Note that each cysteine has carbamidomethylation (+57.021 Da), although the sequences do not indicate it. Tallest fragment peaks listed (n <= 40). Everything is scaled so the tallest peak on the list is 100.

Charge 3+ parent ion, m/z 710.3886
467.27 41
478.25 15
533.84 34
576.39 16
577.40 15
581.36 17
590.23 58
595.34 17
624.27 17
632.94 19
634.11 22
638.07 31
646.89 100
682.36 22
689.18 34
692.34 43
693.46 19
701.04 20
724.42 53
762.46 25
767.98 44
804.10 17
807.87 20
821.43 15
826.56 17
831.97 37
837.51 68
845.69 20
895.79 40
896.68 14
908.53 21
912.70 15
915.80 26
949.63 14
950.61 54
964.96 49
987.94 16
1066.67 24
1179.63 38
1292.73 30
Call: HLM[+15.9949]NKKQGLLLFSGPTGSGK
Probability correct: 0.90
Runners-up: nothing close
Elemental formula: C94H157N27O27S
Monoisotopic mass: 2128.1463 Da
Precursor error: -1.1 ppm
Intensity explained: 41%
Bonds covered: 3 of 19
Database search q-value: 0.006
Protein match: Competence protein ComGA homolog (NWMN_1448, A0A0H3K8R1)
Protein positions: 123-142
Species: Staphylococcus aureus
Order taken from the database: H1-L9, F12-K20
Matched peaks: 837.51 y9 | 950.61 y10 | 1066.67 b9 | 533.84 b9²⁺ | 1179.63 b10 | 590.23 b10²⁺ | 1292.73 b11 | 646.89 b11²⁺ | 581.36 b10-H2O²⁺ | 638.07 b11-H2O²⁺ | 831.97 b15-H2O²⁺

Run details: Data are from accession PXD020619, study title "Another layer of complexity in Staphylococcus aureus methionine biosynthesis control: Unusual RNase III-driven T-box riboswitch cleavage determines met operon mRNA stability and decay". Taxon: Staphylococcus aureus subsp. aureus str. Newman. The sample: strain: Newman; material: cells; medium: chemically defined medium without methionine; treatment: methionine addition after methionine deprivation; dose: 10 mM methionine. The protein sample was treated with trypsin for digestion. Expect fragment mass errors of up to 0.5 m/z.